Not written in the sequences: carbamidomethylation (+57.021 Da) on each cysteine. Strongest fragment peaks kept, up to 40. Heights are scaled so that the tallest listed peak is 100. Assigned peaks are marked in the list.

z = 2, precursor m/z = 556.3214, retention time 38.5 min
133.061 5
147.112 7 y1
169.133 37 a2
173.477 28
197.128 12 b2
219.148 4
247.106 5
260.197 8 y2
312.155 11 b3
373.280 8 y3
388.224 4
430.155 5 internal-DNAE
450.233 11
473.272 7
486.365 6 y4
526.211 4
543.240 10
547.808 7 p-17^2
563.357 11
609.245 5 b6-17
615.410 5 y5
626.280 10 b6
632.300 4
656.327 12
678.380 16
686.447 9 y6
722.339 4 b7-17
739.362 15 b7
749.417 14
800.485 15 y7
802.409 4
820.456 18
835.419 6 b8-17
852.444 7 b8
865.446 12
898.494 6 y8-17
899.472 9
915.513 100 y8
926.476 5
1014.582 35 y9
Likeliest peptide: PVDNAELLLK (confident, 99%)
PTMs: none
Molecular formula: C50H86N12O16
Calculated monoisotopic mass: 1110.6285 Da
Precursor mass error: -0.2 ppm
Intensity explained: 63%
Protein match: Transaltion initiation factor (sce3, B6K480)
Position in protein: 253-262

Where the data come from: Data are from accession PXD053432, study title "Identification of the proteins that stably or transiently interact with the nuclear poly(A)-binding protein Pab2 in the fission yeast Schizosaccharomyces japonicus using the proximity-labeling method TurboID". The origin of the sample is Schizosaccharomyces japonicus. Recorded for this sample: material: vegetative cells; genotype: parental strain (untagged); treatment: no bait (parental control); extract: streptavidin enrichment of biotinylated proteins. Proteolysis was carried out with trypsin. Peptides were fragmented with HCD and the spectra were recorded on Orbitrap Fusion.